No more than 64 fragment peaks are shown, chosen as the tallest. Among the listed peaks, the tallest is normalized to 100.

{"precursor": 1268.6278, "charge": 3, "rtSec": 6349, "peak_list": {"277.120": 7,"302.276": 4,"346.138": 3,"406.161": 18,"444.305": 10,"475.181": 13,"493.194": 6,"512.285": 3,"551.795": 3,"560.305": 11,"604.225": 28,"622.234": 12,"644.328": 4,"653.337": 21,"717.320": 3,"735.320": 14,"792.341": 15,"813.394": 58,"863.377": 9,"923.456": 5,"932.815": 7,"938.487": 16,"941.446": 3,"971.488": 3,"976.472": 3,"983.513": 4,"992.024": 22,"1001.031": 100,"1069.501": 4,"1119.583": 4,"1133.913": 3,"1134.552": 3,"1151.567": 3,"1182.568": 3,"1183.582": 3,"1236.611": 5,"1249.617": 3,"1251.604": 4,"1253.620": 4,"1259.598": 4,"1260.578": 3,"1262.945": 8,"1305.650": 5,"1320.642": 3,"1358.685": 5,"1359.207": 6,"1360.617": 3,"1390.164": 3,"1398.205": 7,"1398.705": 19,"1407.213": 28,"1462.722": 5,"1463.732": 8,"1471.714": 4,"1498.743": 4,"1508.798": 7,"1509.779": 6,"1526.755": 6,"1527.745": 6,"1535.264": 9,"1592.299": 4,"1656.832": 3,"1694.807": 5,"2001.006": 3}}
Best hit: (ac)-SFESEIGAQPPIGFWDPLGLVTDADQERFDRLR (confidence 0.90)
PTMs: acetylation on the N-terminus
Calculated monoisotopic mass: 3802.8591 Da
Precursor error: +0.6 ppm
Share of listed intensity explained: 66%
Bond coverage: 15 of 32
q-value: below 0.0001
Observed mass: 3802.862 Da
Fragment matches:
| m/z | ion |
|---|---|
| 444.305 | y3+ |
| 1119.583 | y8+ |
| 560.305 | y8++ |
| 1305.650 | y10+ |
| 653.337 | y10++ |
| 1001.031 | y17++ |
| 1151.567 | y19++ |
| 1253.620 | y21++ |
| 1358.685 | y23++ |
| 1407.213 | y24++ |
| 1535.264 | y27++ |
| 277.120 | b2+ |
| 406.161 | b3+ |
| 493.194 | b4+ |
| 622.234 | b5+ |
| 735.320 | b6+ |
| 792.341 | b7+ |
| 863.377 | b8+ |
| 551.795 | y8-NH3++ |
| 644.328 | y10-H2O++ |
| 992.024 | y17-H2O++ |
| 1398.205 | y24-H2O++ |
| 1398.705 | y24-NH3++ |
| 1462.722 | y25-NH3++ |
| 1526.755 | y27-NH3++ |
| 475.181 | b4-H2O+ |
| 604.225 | b5-H2O+ |
| 717.320 | b6-H2O+ |
| 1262.945 | precursor-NH3+++ |
| 512.285 | int(PPIGF) |

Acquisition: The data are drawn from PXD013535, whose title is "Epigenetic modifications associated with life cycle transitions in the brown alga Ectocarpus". Sampled organism(s): Ectocarpus siliculosus. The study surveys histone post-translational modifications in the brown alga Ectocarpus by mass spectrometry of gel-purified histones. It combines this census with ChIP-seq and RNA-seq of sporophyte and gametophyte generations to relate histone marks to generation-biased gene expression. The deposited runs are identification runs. Histones acid-extracted from isolated nuclei, TCA-precipitated, separated on 14% SDS-PAGE; bands excised and digested with trypsin/LysC (or chymotrypsin, ArgC, elastase); nanoLC-MS/MS on Q Exactive HF-X or TripleTOF 6600, Mascot search. Proteins were cut into peptides with trypsin. Fragmentation was carried out by HCD, with Q Exactive HF-X as the instrument.